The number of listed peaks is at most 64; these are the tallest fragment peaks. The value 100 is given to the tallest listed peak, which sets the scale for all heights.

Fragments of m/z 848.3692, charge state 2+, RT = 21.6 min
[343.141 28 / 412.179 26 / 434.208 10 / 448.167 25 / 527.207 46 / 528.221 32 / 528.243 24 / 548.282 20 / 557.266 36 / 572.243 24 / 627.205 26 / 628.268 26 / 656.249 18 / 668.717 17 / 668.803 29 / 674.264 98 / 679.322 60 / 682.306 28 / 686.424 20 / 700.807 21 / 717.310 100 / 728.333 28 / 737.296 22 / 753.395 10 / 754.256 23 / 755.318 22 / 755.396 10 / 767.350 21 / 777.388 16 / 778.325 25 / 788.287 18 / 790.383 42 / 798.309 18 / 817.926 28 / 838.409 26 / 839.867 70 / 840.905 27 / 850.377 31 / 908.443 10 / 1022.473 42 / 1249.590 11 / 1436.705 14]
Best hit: YREVMGATNPENADE (good)
Formula: C69H106N20O28S
Precursor error: +1.9 ppm
Backbone bonds with an ion: 4 of 14
From protein: Nucleoside diphosphate kinase (ndk, B8GW43)
Species: Caulobacter vibrioides
Neutral mass: 1694.724 Da
Specificity: one end was not made by the enzyme
Order taken from the database: Y1-V4, G6-N9, P10-E11, N12-E15
Matched peaks:
448.167,y(4)
674.264,y(6)
548.282,b(4)
679.322,b(5)
1022.473,b(9)
656.249,y(6)-H2O
527.207,int(PENAD)

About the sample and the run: Origin (species): Caulobacter vibrioides NA1000. Experimental condition: strain: NA1000; medium: PYE. Digestion: trypsin. The peptides were measured on timsTOF Pro.